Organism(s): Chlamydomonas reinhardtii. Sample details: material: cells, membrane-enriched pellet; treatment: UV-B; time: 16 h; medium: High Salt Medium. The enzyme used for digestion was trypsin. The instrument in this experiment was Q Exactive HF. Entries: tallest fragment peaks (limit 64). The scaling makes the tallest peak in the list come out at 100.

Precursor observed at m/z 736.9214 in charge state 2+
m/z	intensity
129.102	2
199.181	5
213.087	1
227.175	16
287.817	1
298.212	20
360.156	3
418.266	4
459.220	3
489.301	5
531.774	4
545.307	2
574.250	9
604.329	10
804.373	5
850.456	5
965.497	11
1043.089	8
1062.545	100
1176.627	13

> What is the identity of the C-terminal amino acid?
It is lysine (K).

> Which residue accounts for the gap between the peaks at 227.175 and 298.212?
The two peaks differ by 71.037; this matches alanine (A), residue mass 71.037.

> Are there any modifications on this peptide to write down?
No, nothing to report.

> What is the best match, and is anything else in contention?
- LLALPDFVDASLAK (99%)

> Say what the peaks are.
129.10 is y1-H2O, 199.18 is a2, 213.09 is PD internal, 227.18 is b2, 298.21 is b3, 360.16 is PDF internal, 418.27 is y4, 459.22 is PDFV internal, 489.30 is y5, 531.77 is y10++, 574.25 is PDFVD internal, 604.33 is y6, 850.46 is y8, 965.50 is y9, 1062.55 is y10

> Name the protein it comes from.
ATPase ARSA1 (ARSA1, A8JGB0), residues 271 to 284 (not unique: other genes encoding it, 2).

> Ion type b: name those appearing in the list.
b2 and b3.

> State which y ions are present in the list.
y4, y5, y6, y8, y9 and y10.

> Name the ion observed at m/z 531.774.
The peak at m/z 531.774 belongs to y10++, i.e. the last 10 residues (PDFVDASLAK), charge 2+.